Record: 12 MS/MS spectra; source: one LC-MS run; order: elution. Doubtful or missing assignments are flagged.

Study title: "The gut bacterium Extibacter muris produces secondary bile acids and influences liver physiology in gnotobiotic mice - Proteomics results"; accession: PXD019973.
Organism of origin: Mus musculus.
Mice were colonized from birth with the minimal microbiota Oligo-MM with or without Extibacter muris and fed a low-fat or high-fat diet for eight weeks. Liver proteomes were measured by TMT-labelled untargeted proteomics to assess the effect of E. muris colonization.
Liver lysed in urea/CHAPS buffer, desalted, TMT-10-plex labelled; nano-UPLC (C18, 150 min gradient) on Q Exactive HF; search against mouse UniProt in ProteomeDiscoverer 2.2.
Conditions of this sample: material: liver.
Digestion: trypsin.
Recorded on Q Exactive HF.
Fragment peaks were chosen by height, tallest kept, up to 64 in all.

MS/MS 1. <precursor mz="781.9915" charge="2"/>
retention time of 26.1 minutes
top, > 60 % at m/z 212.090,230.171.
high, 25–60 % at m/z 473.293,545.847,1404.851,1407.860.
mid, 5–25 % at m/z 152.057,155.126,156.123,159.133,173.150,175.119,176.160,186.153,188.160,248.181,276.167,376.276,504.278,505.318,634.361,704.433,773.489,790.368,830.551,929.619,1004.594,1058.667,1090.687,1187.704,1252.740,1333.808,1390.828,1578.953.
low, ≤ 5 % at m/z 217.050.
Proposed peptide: K(tmt)DK(tmt)VEEK(tmt)
Est. probability: 50%
Other candidates: (tmt)-KDK(tmt)VEEK(tmt) (30%)
Fragment annotation for the leading candidate: 376.276 [y1+], 505.318 [y2+], 634.361 [y3+], 1090.687 [y5+], 545.847 [y5++], 473.293 [b2+], 830.551 [b3+], 929.619 [b4+], 1058.667 [b5+], 1187.704 [b6+], 230.171 [tag ion]

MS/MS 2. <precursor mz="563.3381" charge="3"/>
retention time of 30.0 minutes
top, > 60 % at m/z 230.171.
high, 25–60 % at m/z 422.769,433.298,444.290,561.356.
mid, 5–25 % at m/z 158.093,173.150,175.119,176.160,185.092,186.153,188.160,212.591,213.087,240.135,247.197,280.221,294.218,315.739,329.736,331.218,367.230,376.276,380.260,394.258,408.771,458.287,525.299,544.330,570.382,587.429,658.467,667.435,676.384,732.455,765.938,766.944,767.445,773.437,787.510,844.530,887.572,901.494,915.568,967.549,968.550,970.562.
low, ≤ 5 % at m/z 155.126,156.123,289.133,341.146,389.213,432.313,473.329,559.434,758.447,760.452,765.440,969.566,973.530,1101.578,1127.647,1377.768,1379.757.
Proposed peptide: (tmt)-K(tmt)AEGAPN(deam)QGK(tmt)
Est. probability: 99%
Monoisotopic mass: 1686.9873 Da
Share of listed intensity explained: 56%
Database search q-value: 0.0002
Organism: Mus musculus
Fragment annotation: 376.276 [y1+], 433.298 [y2+], 561.356 [y3+], 676.384 [y4+], 773.437 [y5+], 901.494 [y7+], 1101.578 [y9+], 587.429 [b1+], 294.218 [b1++], 658.467 [b2+], 329.736 [b2++], 787.510 [b3+], 394.258 [b3++], 844.530 [b4+], 422.769 [b4++], 915.568 [b5+], 458.287 [b5++], 1127.647 [b7+], 544.330 [y3-NH3+], 559.434 [a1+], 887.572 [a5+], 341.146 [internal-PN(deam)Q], 230.171 [tag ion]

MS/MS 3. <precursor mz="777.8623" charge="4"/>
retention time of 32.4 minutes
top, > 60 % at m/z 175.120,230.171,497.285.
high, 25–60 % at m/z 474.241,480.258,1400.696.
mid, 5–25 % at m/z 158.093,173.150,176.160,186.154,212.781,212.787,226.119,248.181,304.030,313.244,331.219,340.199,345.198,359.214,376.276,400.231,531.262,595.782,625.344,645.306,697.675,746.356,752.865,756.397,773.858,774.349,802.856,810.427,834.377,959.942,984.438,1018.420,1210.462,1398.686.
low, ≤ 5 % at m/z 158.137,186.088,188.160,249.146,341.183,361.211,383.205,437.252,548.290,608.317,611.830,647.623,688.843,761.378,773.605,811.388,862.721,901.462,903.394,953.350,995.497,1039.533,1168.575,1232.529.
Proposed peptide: (tmt)-EDGNEEDK(tmt)ENQGDETQGQQPPQR + a sodium ion in place of a proton (+21.982 Da) (site open)
Est. probability: 90%
Organism: Mus musculus
Fragment annotation: 175.120 [y1+], 400.231 [y3+], 497.285 [y4+], 249.146 [y4++], 625.344 [y5+], 810.427 [y7+], 1039.533 [y9+], 595.782 [y10++], 802.856 [y14++], 697.675 [y16+++], 359.214 [b1+], 474.241 [b2+], 531.262 [b3+], 645.306 [b4+], 774.349 [b5+], 903.394 [b6+], 1018.420 [b7+], 752.865 [b9++], 959.942 [b13++], 158.093 [y1-NH3+], 383.205 [y3-NH3+], 480.258 [y4-NH3+], 608.317 [y5-NH3+], 331.219 [a1+], 746.356 [a5+], 773.605 [parent-NH3++++], 186.088 [internal-QG], 226.119 [internal-QP], 230.171 [tag ion], 773.858 [parent-NH3++++ isotope]

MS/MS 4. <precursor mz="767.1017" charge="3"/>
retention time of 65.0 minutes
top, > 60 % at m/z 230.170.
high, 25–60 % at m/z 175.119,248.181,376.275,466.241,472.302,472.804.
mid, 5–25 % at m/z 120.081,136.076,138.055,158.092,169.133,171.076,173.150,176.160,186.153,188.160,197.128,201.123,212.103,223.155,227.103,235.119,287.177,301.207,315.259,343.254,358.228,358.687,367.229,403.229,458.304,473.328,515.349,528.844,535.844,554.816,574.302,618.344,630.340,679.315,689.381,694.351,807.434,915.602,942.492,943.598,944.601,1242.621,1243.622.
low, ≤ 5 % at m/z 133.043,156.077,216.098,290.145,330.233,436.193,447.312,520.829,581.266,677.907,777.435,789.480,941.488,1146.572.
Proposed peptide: (tmt)-LK(tmt)NEIPNSHILDQYR at M+1
Est. probability: 85%
Monoisotopic mass: 2297.2898 Da
Share of listed intensity explained: 50%
Organism: Mus musculus
Fragment annotation: 175.119 [y1+], 466.241 [y3+], 581.266 [y4+], 694.351 [y5+], 807.434 [y6+], 1242.621 [y10+], 343.254 [b1+], 943.598 [b4+], 472.302 [b4++], 528.844 [b5++], 677.907 [b8++], 158.092 [y1-NH3+], 315.259 [a1+], 915.602 [a4+], 436.193 [internal-PNSH], 136.076 [Imm-Y], 230.170 [tag ion], 472.804 [b4++ isotope], 944.601 [b4+ isotope], 1243.622 [y10+ isotope]

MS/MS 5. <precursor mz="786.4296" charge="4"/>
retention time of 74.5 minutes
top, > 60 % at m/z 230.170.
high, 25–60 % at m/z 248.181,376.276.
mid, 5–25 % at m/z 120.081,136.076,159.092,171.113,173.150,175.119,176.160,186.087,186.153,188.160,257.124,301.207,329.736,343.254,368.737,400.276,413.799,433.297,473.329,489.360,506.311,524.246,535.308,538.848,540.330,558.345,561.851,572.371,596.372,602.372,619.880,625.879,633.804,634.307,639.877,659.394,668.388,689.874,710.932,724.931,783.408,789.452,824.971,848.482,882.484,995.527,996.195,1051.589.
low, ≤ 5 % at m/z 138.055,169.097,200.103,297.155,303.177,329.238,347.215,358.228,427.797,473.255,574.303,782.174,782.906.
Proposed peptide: (tmt)-AVGRPAQLGAQGLEADAQQWEFGK(tmt)R at M+1
Est. probability: 99%
Monoisotopic mass: 3140.6885 Da
Share of listed intensity explained: 53%
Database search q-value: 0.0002
Organism: Mus musculus
Fragment annotation: 175.119 [y1+], 368.737 [y4++], 1051.589 [y6+], 689.874 [y9++], 782.906 [y11++], 301.207 [b1+], 400.276 [b2+], 540.330 [b9++], 639.877 [b11++], 668.388 [b12++], 724.931 [b13++], 789.452 [b14++], 824.971 [b15++], 882.484 [b16++], 572.371 [y3-NH3+], 848.482 [y5-NH3+], 596.372 [b4-NH3+], 347.215 [b5-NH3++], 257.124 [internal-GAQ], 297.155 [internal-PAQ], 120.081 [Imm-F], 159.092 [Imm-W], 230.170 [tag ion], 783.408 [y11++ isotope]

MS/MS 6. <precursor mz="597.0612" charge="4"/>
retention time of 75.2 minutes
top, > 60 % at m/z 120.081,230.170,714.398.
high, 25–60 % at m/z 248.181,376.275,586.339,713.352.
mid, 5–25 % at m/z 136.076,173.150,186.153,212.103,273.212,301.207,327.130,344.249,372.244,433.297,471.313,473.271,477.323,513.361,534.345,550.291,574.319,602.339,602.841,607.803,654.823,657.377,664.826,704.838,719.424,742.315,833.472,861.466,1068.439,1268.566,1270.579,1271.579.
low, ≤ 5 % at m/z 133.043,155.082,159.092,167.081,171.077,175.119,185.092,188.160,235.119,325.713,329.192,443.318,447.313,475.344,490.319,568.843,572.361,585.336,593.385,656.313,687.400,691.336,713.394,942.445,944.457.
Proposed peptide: (tmt)-AAVDAGFVPNDMQVGQTGK(tmt) with a sodium ion in place of a proton (+21.982 Da); the site is not settled
Est. probability: 90%
Organism: Mus musculus
Fragment annotation: 376.275 [y1+], 433.297 [y2+], 534.345 [y3+], 719.424 [y5+], 607.803 [y9++], 664.826 [y10++], 713.352 [y11++], 301.207 [b1+], 372.244 [b2+], 471.313 [b3+], 586.339 [b4+], 657.377 [b5+], 714.398 [b6+], 861.466 [b7+], 656.313 [y10-NH3++], 704.838 [y11-NH3++], 273.212 [a1+], 344.249 [a2+], 443.318 [a3+], 833.472 [a7+], 212.103 [internal-PN], 120.081 [Imm-F], 230.170 [tag ion]

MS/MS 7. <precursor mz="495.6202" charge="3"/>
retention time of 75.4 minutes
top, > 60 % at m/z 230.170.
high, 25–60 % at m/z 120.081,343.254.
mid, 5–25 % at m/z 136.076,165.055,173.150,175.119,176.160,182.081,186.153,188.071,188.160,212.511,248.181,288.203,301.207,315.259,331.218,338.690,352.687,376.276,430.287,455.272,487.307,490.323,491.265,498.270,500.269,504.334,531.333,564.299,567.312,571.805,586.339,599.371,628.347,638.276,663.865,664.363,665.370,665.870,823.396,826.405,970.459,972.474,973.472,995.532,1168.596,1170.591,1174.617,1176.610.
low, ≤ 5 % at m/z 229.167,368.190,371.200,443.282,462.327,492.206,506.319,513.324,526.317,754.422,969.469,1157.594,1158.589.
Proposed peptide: (tmt)-LFPSGLDQK(tmt) with a sodium ion in place of a proton (+21.982 Da); the site is not settled
Est. probability: 90%
Organism: Mus musculus
Fragment annotation: 376.276 [y1+], 504.334 [y2+], 754.422 [y4+], 995.532 [y7+], 498.270 [y7++], 571.805 [y8++], 343.254 [b1+], 490.323 [b2+], 487.307 [y2-NH3+], 315.259 [a1+], 462.327 [a2+], 492.206 [internal-PSGLD(na)], 120.081 [Imm-F], 230.170 [tag ion]

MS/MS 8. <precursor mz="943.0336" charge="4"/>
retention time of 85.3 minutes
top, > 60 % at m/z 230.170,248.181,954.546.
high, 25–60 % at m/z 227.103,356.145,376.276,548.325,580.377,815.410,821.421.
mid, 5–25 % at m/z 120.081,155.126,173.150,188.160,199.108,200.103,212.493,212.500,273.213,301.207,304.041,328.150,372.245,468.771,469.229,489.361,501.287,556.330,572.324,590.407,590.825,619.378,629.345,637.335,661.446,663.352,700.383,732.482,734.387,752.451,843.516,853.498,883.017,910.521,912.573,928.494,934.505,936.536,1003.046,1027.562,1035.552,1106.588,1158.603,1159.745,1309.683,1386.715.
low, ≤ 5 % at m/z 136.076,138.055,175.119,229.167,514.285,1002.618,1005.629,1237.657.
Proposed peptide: (tmt)-AAEAGADLVMLDNFK(tmt)PEELHPTAATLK(tmt)AR at M+2
Est. probability: 90%
Monoisotopic mass: 3766.0696 Da
Share of listed intensity explained: 30%
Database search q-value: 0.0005
Organism: Mus musculus
Fragment annotation: 175.119 [y1+], 301.207 [b1+], 372.245 [b2+], 501.287 [b3+], 572.324 [b4+], 629.345 [b5+], 700.383 [b6+], 815.410 [b7+], 928.494 [b8+], 1027.562 [b9+], 1158.603 [b10+], 1386.715 [b12+], 1003.046 [b15++], 273.213 [a1+], 120.081 [Imm-F], 230.170 [tag ion]

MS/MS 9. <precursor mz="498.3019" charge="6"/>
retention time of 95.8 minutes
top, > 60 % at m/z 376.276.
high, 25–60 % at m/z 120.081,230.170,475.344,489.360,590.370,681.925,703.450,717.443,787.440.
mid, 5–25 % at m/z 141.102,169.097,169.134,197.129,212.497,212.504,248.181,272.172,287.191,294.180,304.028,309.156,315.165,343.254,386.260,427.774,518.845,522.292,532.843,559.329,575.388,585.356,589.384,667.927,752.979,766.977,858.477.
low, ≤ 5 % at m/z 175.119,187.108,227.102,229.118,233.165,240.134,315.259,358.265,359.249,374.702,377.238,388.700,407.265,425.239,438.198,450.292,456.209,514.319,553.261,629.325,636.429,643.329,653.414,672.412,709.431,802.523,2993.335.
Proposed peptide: (tmt)-GVAGALRPLLQGAVPAASEPPVLDVK(tmt) at M+1
Est. probability: 99%
Monoisotopic mass: 2982.7636 Da
Share of listed intensity explained: 62%
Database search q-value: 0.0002
Organism: Mus musculus
Fragment annotation: 376.276 [y1+], 475.344 [y2+], 590.370 [y3+], 703.450 [y4+], 802.523 [y5+], 450.292 [y6++], 287.191 [b1+], 386.260 [b2+], 514.319 [b4+], 585.356 [b5+], 427.774 [b7++], 532.843 [b9++], 589.384 [b10++], 653.414 [b11++], 681.925 [b12++], 717.443 [b13++], 766.977 [b14++], 359.249 [y1-NH3+], 358.265 [a2+], 141.102 [internal-PA-CO], 169.097 [internal-PA], 169.134 [internal-VP-CO], 197.129 [internal-VP], 227.102 [internal-EP], 229.118 [internal-LD], 240.134 [internal-PAA], 294.180 [internal-PPV], 407.265 [internal-PPVL], 425.239 [internal-PVLD], 456.209 [internal-PAASE], 522.292 [internal-PPVLD], 553.261 [internal-PAASEP], 230.170 [tag ion]

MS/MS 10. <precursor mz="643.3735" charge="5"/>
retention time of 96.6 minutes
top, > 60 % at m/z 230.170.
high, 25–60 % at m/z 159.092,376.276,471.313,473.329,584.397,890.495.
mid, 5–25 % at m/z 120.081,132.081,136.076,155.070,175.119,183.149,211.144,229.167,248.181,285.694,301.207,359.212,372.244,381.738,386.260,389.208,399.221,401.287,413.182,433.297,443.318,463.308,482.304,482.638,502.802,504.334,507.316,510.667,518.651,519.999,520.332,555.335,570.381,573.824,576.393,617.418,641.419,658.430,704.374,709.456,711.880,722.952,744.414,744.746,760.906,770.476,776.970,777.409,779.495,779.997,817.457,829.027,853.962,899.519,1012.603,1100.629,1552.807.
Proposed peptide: (tmt)-AAVLWELHK(tmt)PFTIEDIEVAPPK(tmt) + a sodium ion in place of a proton (+21.982 Da) (site open)
Est. probability: 90%
Organism: Mus musculus
Fragment annotation: 376.276 [y1+], 473.329 [y2+], 570.381 [y3+], 285.694 [y3++], 641.419 [y4+], 502.802 [y7++], 853.962 [y13++], 301.207 [b1+], 372.244 [b2+], 471.313 [b3+], 584.397 [b4+], 770.476 [b5+], 899.519 [b6+], 1012.603 [b7+], 443.318 [a3+], 120.081 [Imm-F], 159.092 [Imm-W], 230.170 [tag ion]

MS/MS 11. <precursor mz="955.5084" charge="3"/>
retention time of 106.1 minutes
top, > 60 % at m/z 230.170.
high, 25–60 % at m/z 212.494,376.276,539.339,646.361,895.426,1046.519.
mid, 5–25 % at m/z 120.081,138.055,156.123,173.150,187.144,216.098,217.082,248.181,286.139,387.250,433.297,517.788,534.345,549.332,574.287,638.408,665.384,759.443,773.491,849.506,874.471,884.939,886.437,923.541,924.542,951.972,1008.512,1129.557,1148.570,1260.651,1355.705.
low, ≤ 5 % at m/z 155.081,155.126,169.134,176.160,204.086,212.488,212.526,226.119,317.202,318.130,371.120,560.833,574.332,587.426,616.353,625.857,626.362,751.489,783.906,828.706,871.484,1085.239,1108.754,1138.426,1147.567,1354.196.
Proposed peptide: (tmt)-K(tmt)ADC(cam)TITMADSDLLALMTGK(tmt) plus a sodium ion in place of a proton (+21.982 Da), site not determined
Est. probability: 90%
Organism: Mus musculus
Fragment annotation: 376.276 [y1+], 433.297 [y2+], 534.345 [y3+], 665.384 [y4+], 849.506 [y6+], 1046.519 [y17++], 587.426 [b1+], 773.491 [b3+], 387.250 [b3++], 517.788 [b5++], 574.332 [b6++], 895.426 [b12++], 951.972 [b13++], 1008.512 [b14++], 230.170 [tag ion]

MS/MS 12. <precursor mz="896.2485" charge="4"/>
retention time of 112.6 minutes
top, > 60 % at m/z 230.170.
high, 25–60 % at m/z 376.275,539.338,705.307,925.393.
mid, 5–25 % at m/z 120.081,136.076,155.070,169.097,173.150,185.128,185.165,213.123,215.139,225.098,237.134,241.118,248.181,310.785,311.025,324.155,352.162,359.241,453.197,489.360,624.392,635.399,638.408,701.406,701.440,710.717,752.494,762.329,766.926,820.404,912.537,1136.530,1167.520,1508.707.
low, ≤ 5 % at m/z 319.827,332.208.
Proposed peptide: (tmt)-EC(cam)AN(deam)GYLELLDHVLLTLQK(tmt)PNPDLK(tmt)
Est. probability: 85%
Monoisotopic mass: 3580.9783 Da
Share of listed intensity explained: 57%
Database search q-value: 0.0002
Organism: Mus musculus
Fragment annotation: 376.275 [y1+], 489.360 [y2+], 701.440 [y4+], 912.537 [y6+], 635.399 [y7++], 705.307 [b4+], 762.329 [b5+], 925.393 [b6+], 1167.520 [b8+], 1508.707 [b11+], 352.162 [internal-DHV], 136.076 [Imm-Y], 230.170 [tag ion]